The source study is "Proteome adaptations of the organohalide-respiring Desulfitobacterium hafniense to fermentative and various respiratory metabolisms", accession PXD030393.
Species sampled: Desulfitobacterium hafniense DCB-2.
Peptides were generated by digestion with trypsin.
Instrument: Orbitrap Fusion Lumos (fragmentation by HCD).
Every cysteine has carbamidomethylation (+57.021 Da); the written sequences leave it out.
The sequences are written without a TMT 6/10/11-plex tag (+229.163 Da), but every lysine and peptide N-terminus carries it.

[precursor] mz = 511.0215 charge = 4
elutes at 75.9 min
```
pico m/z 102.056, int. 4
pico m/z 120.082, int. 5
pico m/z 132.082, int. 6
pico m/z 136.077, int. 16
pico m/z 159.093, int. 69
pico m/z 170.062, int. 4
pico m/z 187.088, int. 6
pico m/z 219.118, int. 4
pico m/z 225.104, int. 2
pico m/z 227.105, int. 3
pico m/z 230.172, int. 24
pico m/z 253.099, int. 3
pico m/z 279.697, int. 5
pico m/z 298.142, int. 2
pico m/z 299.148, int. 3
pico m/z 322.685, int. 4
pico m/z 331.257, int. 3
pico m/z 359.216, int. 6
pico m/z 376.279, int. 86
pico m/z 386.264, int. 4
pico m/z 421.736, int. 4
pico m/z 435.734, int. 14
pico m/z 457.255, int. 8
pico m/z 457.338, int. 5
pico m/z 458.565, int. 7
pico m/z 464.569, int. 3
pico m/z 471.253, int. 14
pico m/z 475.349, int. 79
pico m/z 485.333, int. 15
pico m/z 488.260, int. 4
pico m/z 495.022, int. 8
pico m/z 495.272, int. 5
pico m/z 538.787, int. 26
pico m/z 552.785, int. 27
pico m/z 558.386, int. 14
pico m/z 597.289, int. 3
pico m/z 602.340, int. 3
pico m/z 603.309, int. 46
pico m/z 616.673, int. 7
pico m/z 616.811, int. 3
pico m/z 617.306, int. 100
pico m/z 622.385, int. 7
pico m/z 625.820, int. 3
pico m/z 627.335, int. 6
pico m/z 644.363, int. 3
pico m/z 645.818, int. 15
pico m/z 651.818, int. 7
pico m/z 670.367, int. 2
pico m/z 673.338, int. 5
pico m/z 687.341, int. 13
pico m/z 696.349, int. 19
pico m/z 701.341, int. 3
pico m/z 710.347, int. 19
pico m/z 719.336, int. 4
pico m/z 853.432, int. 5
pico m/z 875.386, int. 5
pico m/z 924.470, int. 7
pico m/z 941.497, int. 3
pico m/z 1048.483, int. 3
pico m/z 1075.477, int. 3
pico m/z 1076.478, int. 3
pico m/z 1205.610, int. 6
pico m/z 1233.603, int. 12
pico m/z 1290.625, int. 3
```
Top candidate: EERPEAYEWM[+15.9949]VK
How sure: almost certain
Alternative assignments: nothing close
PTMs: oxidation on M10
Calculated mass: 2040.0392 Da
Error: +8.7 ppm
Intensity explained: 69%
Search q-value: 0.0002
Protein match: Dihydropteroate synthase DHPS (Dhaf_2792, B8FX97)
Protein positions: 53-64
Protein's organism: Desulfitobacterium hafniense
Stretches of unproven order: P4-E5
Identified fragments:
102.056  E immonium
136.077  Y immonium
159.093  W immonium
227.105  PE internal
230.172  cleaved tag
298.142  PEA internal
322.685  b(3)++
359.216  b(1)
376.279  y(1)
435.734  b(5)++
457.338  y(2)-H2O
471.253  b(6)++
475.349  y(2)
488.260  b(2)
495.022  p-CH4SO++++
495.272  p-CH4SO++++ isotope
552.785  b(7)++
558.386  y(3)-CH4SO
617.306  b(8)++
622.385  y(3)
627.335  b(3)-NH3
644.363  b(3)
701.341  b(9)-H2O++
710.347  b(9)++
853.432  b(5)-NH3
924.470  b(6)-NH3
941.497  b(6)
1205.610  a(8)
1233.603  b(8)